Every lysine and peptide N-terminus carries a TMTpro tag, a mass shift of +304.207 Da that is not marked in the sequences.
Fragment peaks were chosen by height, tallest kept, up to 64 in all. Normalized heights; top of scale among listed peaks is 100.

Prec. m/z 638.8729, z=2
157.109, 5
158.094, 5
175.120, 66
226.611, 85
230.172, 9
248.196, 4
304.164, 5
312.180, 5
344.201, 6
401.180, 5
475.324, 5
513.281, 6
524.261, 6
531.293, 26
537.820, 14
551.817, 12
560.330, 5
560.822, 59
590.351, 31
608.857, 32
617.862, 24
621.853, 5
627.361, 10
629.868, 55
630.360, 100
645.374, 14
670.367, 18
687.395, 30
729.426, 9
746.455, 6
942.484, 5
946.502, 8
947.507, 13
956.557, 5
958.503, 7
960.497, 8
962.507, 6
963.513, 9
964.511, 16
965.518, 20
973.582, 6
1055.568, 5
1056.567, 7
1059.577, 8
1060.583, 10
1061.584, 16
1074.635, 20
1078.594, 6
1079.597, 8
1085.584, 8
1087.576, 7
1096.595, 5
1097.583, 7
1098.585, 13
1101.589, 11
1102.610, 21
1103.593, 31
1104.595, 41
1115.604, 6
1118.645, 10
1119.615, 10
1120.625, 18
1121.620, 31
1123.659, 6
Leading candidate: GLDRINER, 0.99
PTMs: only the fixed ones
Chemical formula: C47[13C]7H94N16[15N]2O17
Calculated monoisotopic mass: 1275.7220 Da
Mass error: +7.2 ppm
Explained intensity: 37%
Observed mass: 1275.731 Da
Residues the ladder does not order: G1-L2, I5-N6
Labelled peaks: 630.360 -> parent-NH3^2, 175.120 -> y1, 629.868 -> parent-H2O^2, 590.351 -> b3, 687.395 -> y5, 531.293 -> y4, 670.367 -> y5-NH3, 551.817 -> b7^2, 729.426 -> b4-NH3, 746.455 -> b4, 973.582 -> b6, 513.281 -> y4-H2O, 344.201 -> y5^2, 401.180 -> y3-NH3, 157.109 -> y1-H2O, 475.324 -> b2, 304.164 -> y2, 956.557 -> b6-NH3, 158.094 -> y1-NH3

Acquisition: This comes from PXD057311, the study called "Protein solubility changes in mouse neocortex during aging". The sample under study is from Mus musculus. Conditions of this sample: run type: fraction series; material: neocortex; fraction: basic pH fraction 54. Digestion enzyme: trypsin. The peptide ions were fragmented by HCD; the mass spectrometer was Orbitrap Exploris 480.